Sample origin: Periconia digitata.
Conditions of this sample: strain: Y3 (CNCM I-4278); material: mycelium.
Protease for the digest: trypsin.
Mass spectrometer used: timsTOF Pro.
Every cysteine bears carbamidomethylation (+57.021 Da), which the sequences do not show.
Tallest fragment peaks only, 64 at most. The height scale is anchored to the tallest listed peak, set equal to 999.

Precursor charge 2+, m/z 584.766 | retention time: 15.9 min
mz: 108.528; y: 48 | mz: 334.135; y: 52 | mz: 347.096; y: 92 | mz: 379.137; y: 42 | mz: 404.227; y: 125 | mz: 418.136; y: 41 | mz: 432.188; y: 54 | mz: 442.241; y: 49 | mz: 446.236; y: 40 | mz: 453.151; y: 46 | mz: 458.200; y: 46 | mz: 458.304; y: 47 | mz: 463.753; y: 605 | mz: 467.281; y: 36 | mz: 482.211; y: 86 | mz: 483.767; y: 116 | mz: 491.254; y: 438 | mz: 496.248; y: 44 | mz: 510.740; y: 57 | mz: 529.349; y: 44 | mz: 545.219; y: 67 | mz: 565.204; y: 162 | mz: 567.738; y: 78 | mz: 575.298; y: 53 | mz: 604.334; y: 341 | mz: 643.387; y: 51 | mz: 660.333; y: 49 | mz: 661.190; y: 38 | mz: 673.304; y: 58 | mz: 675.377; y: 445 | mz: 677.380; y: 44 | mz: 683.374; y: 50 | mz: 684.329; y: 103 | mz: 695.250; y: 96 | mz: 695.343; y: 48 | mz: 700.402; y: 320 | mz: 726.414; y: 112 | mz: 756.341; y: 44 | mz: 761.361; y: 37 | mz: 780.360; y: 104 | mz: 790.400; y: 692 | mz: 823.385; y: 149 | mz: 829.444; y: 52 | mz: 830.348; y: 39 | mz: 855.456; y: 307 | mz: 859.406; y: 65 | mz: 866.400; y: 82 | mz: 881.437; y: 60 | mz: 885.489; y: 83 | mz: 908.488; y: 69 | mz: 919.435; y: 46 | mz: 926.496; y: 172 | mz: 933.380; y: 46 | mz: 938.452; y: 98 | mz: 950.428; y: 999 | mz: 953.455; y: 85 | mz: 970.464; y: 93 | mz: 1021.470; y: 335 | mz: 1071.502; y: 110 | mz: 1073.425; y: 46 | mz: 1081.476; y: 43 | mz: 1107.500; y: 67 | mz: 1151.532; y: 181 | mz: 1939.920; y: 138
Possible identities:
* FACDALSTQR, 99%
Chemical formula: C48H77N15O17S
Source protein: NADH-ubiquinone oxidoreductase 78 kDa subunit, mitochondrial (PDIGIT_LOCUS3980, A0A9W4XGM6)
Residues: 297-306
Neutral mass: 1167.517 Da
Annotation:
b3 379.14
y3 404.23
int. ACDA 418.14
y4 491.25
b5 565.20
y5 604.33
y6 675.38
y7 790.40
y8 950.43
y9 1021.47